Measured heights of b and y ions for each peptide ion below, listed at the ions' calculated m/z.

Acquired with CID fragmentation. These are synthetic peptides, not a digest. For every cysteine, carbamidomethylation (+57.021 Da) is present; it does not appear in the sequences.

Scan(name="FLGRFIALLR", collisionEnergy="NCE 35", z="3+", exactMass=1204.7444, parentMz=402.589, x=[175.119, 261.160, 288.203, 366.742, 367.721, 472.324, 473.303, 474.282, 529.845], RelativeIntensity=[3, 8, 4, 2, 8, 9, 100, 10, 8], label=["y1+", "b2+", "y2+", "y6++", "b6++", "y4+", "y8++", "b4+", "y9++"])

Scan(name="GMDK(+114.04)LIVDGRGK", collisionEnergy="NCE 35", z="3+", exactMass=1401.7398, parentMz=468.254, x=[189.069, 209.132, 266.646, 304.096, 316.180, 372.722, 386.705, 417.257, 429.264, 436.239, 522.263, 532.284, 546.234, 550.333, 600.314, 607.846, 628.824, 631.352, 659.318, 673.366, 744.436, 772.402, 986.498], RelativeIntensity=[5, 6, 2, 2, 17, 14, 2, 10, 4, 2, 1, 23, 3, 15, 2, 100, 2, 21, 12, 3, 2, 13, 1], label=["b2+", "y4++", "y5++", "b3+", "y6++", "y7++", "b6++", "y4+", "y8++", "b7++", "b9++", "y5+", "b4+", "y9++", "b10++", "y10++", "b11++", "y6+", "b5+", "y11++", "y7+", "b6+", "b8+"])

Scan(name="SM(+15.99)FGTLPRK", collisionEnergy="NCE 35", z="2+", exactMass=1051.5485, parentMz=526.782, x=[235.075, 303.214, 382.143, 400.267, 409.748, 439.165, 453.729, 483.266, 513.351, 540.212, 614.398, 653.296, 671.420, 818.488, 906.450], RelativeIntensity=[47, 3, 29, 74, 47, 9, 12, 18, 41, 3, 32, 21, 79, 100, 12], label=["b2+", "y2+", "b3+", "y3+", "y7++", "b4+", "b8++", "y8++", "y4+", "b5+", "y5+", "b6+", "y6+", "y7+", "b8+"])

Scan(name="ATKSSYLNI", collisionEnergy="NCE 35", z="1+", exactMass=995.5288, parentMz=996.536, x=[301.187, 388.219, 475.251, 522.292, 609.324, 638.314, 696.356, 751.398, 824.451, 865.441, 925.499], RelativeIntensity=[2, 6, 6, 3, 1, 39, 4, 100, 31, 65, 8], label=["b3+", "b4+", "b5+", "y4+", "y5+", "b6+", "y6+", "b7+", "y7+", "b8+", "y8+"])

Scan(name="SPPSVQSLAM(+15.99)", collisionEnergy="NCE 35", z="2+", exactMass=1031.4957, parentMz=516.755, x=[166.053, 185.092, 237.090, 282.145, 350.174, 369.177, 437.206, 468.245, 565.265, 596.304, 664.333, 683.336, 751.365, 796.420, 848.418, 867.457], RelativeIntensity=[30, 2, 48, 2, 13, 7, 91, 34, 58, 100, 7, 14, 2, 63, 4, 70], label=["y1+", "b2+", "y2+", "b3+", "y3+", "b4+", "y4+", "b5+", "y5+", "b6+", "y6+", "b7+", "y7+", "b8+", "y8+", "b9+"])

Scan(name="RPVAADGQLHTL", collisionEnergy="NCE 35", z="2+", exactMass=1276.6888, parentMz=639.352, x=[233.150, 254.161, 353.230, 370.208, 398.209, 454.751, 483.293, 495.304, 523.281, 561.301, 573.804, 610.331, 611.351, 668.373, 783.400, 795.411, 908.495, 925.474, 1024.542, 1045.554, 1121.595], RelativeIntensity=[3, 4, 2, 9, 2, 4, 3, 2, 77, 2, 100, 37, 23, 16, 1, 13, 51, 1, 2, 5, 3], label=["y2+", "b2+", "b3+", "y3+", "b8++", "b9++", "y4+", "b5+", "b10++", "y11++", "b11++", "b6+", "y5+", "y6+", "y7+", "b8+", "b9+", "y9+", "y10+", "b10+", "y11+"])

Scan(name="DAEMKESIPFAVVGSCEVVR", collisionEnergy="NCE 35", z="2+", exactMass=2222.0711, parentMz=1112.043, x=[447.154, 575.249, 704.292, 749.361, 791.324, 806.383, 888.969, 904.408, 905.451, 954.490, 1001.461, 1004.519, 1019.011, 1054.529, 1075.556, 1219.566, 1222.625, 1318.635, 1319.678, 1417.703, 1432.762, 1519.794, 1648.836], RelativeIntensity=[1, 1, 7, 4, 5, 13, 3, 17, 22, 8, 1, 9, 1, 14, 9, 3, 3, 5, 100, 3, 8, 9, 5], label=["b4+", "b5+", "b6+", "y6+", "b7+", "y7+", "y16++", "b8+", "y8+", "y17++", "b9+", "y9+", "y18++", "y19++", "y10+", "b11+", "y11+", "b12+", "y12+", "b13+", "y13+", "y14+", "y15+"])

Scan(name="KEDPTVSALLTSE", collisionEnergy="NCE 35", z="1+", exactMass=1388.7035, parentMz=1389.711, x=[571.272, 670.341, 720.377, 757.373, 828.410, 941.494, 1017.546, 1054.578, 1132.573, 1155.626, 1242.658, 1261.616], RelativeIntensity=[5, 26, 2, 14, 17, 51, 54, 100, 2, 75, 57, 2], label=["b5+", "b6+", "y7+", "b7+", "b8+", "b9+", "y10+", "b10+", "y11+", "b11+", "b12+", "y12+"])

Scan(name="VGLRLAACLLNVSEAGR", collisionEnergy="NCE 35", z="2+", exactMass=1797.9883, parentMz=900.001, x=[270.181, 303.178, 421.239, 423.227, 426.282, 432.220, 477.781, 479.769, 519.252, 534.323, 539.366, 559.785, 591.345, 595.303, 610.404, 618.321, 630.822, 640.879, 681.441, 684.395, 687.364, 732.363, 748.916, 765.414, 784.435, 812.946, 821.956, 841.471, 845.448, 850.467, 954.555, 958.532, 1067.639, 1118.562, 1181.682, 1189.599, 1260.636, 1280.751, 1367.783, 1373.721, 1496.825, 1529.822, 1567.862, 1624.884, 1642.906], RelativeIntensity=[4, 27, 4, 2, 23, 5, 7, 2, 15, 4, 15, 6, 12, 5, 8, 15, 10, 14, 25, 8, 5, 40, 23, 17, 5, 18, 23, 18, 48, 14, 27, 23, 36, 45, 27, 54, 100, 30, 11, 50, 57, 1, 5, 25, 15], label=["b3+", "y3+", "b8++", "y8++", "b4+", "y4+", "b9++", "y9++", "y5+", "b10++", "b5+", "y10++", "b11++", "y11++", "b6+", "y6+", "y12++", "b12++", "b7+", "b13++", "y13++", "y7+", "b14++", "y14++", "b15++", "b16++", "y15++", "b8+", "y8+", "y16++", "b9+", "y9+", "b10+", "y10+", "b11+", "y11+", "y12+", "b12+", "b13+", "y13+", "b14+", "y14+", "b15+", "b16+", "y15+"])

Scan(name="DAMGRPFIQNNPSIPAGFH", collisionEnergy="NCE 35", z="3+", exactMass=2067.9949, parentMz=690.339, x=[264.632, 303.145, 314.647, 318.112, 360.167, 375.133, 388.181, 413.216, 431.204, 444.723, 470.238, 508.753, 527.259, 528.257, 531.234, 565.774, 591.289, 622.796, 628.287, 641.341, 647.831, 671.322, 714.838, 721.365, 728.373, 769.891, 771.380, 775.356, 819.906, 825.425, 847.942, 855.425, 876.452, 883.936, 888.440, 939.468, 941.973, 957.470, 977.491, 1016.498, 1053.511, 1130.541, 1181.570, 1244.584], RelativeIntensity=[3, 2, 1, 2, 3, 2, 1, 35, 4, 4, 6, 13, 9, 78, 12, 13, 20, 100, 24, 21, 21, 21, 7, 4, 12, 17, 23, 9, 6, 81, 8, 7, 24, 4, 19, 10, 14, 9, 2, 11, 6, 3, 1, 10], label=["y5++", "y2+", "b6++", "b3+", "y3+", "b4+", "b7++", "y8++", "y4+", "b8++", "y9++", "b9++", "y10++", "y5+", "b5+", "b10++", "y11++", "b11++", "b6+", "y6+", "y12++", "b12++", "b13++", "y13++", "y7+", "y14++", "b14++", "b7+", "b15++", "y8+", "y15++", "b16++", "y16++", "b17++", "b8+", "y9+", "y17++", "b18++", "y18++", "b9+", "y10+", "b10+", "y11+", "b11+"])

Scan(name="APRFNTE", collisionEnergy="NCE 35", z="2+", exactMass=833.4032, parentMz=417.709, x=[148.060, 169.097, 249.108, 293.658, 325.198, 344.182, 363.151, 382.190, 472.267, 510.219, 586.310, 666.321, 687.357, 763.373], RelativeIntensity=[43, 3, 35, 2, 8, 30, 2, 30, 7, 4, 58, 10, 100, 4], label=["y1+", "b2+", "y2+", "b5++", "b3+", "b6++", "y3+", "y6++", "b4+", "y4+", "b5+", "y5+", "b6+", "y6+"])